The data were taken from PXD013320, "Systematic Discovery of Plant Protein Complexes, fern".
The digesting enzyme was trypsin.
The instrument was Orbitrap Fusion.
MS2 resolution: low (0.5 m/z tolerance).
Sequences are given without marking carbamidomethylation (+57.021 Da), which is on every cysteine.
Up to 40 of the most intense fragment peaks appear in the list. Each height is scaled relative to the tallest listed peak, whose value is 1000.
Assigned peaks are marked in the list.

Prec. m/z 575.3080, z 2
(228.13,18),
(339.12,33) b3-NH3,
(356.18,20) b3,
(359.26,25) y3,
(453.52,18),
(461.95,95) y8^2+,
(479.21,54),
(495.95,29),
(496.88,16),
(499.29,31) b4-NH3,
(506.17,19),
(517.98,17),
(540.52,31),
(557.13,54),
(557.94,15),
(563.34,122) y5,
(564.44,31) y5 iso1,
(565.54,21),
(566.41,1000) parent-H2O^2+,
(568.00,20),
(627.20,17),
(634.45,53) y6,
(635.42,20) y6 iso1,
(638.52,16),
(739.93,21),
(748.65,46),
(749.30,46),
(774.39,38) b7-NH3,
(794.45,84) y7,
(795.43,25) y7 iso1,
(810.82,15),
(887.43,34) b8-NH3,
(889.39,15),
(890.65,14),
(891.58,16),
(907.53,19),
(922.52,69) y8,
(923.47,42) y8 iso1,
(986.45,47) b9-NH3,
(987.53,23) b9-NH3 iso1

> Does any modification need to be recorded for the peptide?
No.

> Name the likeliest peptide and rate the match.
QVQCAGFLVK [99%]

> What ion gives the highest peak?
m/z 566.41 is due to parent-H2O^2+, that is, the whole peptide after loss of water.